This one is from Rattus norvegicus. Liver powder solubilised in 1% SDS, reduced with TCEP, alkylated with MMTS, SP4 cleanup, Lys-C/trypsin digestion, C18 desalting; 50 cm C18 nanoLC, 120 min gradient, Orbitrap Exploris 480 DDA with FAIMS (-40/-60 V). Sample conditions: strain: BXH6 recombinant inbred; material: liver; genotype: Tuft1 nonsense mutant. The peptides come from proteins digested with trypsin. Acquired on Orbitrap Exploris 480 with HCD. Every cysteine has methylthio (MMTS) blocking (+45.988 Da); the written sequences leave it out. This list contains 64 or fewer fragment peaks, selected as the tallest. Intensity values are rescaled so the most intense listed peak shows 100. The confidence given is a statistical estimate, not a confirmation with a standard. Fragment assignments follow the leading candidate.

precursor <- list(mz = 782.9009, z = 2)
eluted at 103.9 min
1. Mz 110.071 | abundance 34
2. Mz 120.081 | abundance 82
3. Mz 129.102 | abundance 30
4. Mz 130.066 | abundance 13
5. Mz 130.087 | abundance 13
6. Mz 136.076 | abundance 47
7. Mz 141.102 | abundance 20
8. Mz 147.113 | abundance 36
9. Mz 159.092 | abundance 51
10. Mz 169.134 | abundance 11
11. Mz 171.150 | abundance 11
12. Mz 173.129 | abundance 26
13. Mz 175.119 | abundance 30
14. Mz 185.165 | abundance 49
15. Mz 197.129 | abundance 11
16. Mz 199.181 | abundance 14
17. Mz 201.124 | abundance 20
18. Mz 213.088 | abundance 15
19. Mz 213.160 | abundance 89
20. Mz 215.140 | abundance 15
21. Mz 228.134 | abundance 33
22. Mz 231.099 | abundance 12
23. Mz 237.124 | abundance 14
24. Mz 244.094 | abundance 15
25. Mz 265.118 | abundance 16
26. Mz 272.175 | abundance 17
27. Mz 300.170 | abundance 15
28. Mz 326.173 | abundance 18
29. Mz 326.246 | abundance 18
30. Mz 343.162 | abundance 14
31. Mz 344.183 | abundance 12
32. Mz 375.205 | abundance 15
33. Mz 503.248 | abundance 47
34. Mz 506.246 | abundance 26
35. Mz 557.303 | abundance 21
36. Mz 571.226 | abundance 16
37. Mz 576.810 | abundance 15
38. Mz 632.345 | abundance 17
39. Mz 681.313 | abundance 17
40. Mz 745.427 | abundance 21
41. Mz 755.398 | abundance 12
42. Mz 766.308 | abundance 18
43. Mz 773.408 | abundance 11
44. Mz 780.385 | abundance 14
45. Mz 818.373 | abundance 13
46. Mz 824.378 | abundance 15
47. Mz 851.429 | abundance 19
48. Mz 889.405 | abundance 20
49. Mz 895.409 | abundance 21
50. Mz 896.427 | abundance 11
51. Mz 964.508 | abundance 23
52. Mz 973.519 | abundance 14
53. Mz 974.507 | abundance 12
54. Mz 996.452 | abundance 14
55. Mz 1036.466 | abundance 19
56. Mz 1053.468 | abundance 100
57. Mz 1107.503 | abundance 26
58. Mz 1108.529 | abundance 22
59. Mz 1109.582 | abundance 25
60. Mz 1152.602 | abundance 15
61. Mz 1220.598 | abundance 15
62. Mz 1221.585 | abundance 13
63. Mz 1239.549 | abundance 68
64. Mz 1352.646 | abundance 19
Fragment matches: 129.10 = y1-H2O; 130.09 = y1-NH3; 147.11 = y1; 159.09 = imm. W; 185.17 = a2; 213.16 = b2; 326.25 = b3; 681.31 = y6; 780.39 = y7; 895.41 = y8; 996.45 = y9; 1053.47 = y10; 1239.55 = y11; 1352.65 = y12
Suggested sequence: LVIWGTDVNVATCK, almost certain
Molecular formula: C69H113N17O20S2
Theoretical neutral mass: 1563.7789 Da
Intensity explained: 35%
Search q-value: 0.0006